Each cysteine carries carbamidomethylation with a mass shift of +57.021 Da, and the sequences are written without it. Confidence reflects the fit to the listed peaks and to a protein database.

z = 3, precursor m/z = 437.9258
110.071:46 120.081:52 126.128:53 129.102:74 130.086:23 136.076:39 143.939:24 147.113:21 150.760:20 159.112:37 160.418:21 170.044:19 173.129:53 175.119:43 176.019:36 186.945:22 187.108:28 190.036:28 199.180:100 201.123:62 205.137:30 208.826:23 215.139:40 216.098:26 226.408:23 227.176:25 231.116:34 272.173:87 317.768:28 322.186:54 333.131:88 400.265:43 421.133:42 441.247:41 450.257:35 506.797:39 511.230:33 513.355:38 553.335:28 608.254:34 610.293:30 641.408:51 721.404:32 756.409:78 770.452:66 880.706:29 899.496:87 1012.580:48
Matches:
1. VSLLEEQIKPR (99%)
Modifications: none
Molecular formula: C58H102N16O18
Monoisotopic mass: 1310.7558 Da
Mass error: -0.2 ppm
Share of listed intensity explained: 32%
Backbone bonds with an ion: 9 of 10
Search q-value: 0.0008
Identified fragments: 159.112 a2, 175.119 y1, 187.108 b2, 272.173 y2, 400.265 y3, 441.247 y7-18^2+, 450.257 y7^2+, 506.797 y8^2+, 513.355 y4, 641.408 y5, 770.452 y6, 899.496 y7, 1012.580 y8

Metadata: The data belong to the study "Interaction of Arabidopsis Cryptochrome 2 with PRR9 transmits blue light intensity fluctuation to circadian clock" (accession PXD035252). The sample under study is from Arabidopsis thaliana. The study asks how blue light intensity reaches the Arabidopsis circadian clock, showing that CRY2 binds the clock protein PRR9 and limits its phosphorylation. Immunoprecipitation-mass spectrometry of PRR9-GFP from blue-light-exposed transgenic seedlings, in biological replicates, was used to map in vivo PRR9 phosphorylation sites. Recorded for this sample: genotype: PRR9:PRR9-GFP transgenic; material: seedlings; treatment: blue light 40 µmol m-2 s-1; time: 5 h blue light from ZT0 (ZT5); medium: MS medium with 3% sucrose; extract: GFP-Trap immunoprecipitation of PRR9-GFP, on-bead trypsin digest. The protease here was trypsin. Spectra from Orbitrap Fusion Lumos, fragmentation method HCD.